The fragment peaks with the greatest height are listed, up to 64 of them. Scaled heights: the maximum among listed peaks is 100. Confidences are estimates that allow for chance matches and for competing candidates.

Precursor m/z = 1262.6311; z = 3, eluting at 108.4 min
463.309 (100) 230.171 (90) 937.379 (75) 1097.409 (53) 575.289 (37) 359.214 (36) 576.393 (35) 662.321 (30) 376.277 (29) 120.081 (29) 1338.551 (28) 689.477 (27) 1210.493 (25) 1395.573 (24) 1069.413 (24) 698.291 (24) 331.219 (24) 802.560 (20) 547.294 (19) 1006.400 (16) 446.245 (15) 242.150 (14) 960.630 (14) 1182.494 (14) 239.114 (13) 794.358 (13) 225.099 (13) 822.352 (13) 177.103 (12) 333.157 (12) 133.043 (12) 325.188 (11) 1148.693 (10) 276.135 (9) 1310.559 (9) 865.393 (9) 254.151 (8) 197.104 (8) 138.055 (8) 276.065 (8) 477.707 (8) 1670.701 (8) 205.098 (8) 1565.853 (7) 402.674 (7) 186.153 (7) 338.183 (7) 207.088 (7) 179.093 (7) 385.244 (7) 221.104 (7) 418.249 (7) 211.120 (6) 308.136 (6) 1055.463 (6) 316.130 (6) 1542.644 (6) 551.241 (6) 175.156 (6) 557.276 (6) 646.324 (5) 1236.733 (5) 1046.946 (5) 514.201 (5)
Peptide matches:
  [+229.1629]-ESESC[+57.0215]DC[+57.0215]LQGFQLTHSLGGGTGSGMGTLLISK[+229.1629] 0.99
Chemical formula: C153[13C]8H263N41[15N]2O55S3; Mass error: +6.3 ppm; Matched intensity: 85%; Bond coverage: 19 of 31; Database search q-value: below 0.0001
Peak assignments: 120.081 (F immonium); 133.043 (C(cam) immonium); 177.103 (int(GF-CO)); 197.104 (int(HS-CO)); 205.098 (int(GF)); 207.088 (int(HS-H2O)); 211.120 (int(TH-CO)); 221.104 (int(TH-H2O)); 225.099 (int(HS)); 230.171 (intact tag); 239.114 (int(TH)); 242.150 (int(LQ)); 276.065 (int(C[+57.0215]D)); 276.135 (int(FQ)); 331.219 (a1); 333.157 (int(QGF)); 338.183 (int(HSL)); 359.214 (b1); 376.277 (y1); 385.244 (int(GTLL)); 418.249 (a2); 446.245 (b2); 463.309 (y2); 547.294 (a3); 557.276 (b3-H2O); 575.289 (b3); 576.393 (y3); 662.321 (b4); 689.477 (y4); 794.358 (a5); 802.560 (y5); 822.352 (b5); 937.379 (b6); 960.630 (y7); 1069.413 (a7); 1097.409 (b7); 1148.693 (y9); 1182.494 (a8); 1210.493 (b8); 1310.559 (a9); 1338.551 (b9); 1395.573 (b10); 1542.644 (b11); 1670.701 (b12)

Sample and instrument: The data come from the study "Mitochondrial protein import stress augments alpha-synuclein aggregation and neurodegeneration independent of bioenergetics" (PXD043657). Organism of origin: Mus musculus. Digestion enzyme: trypsin. Instrument for these spectra: Orbitrap Fusion Lumos.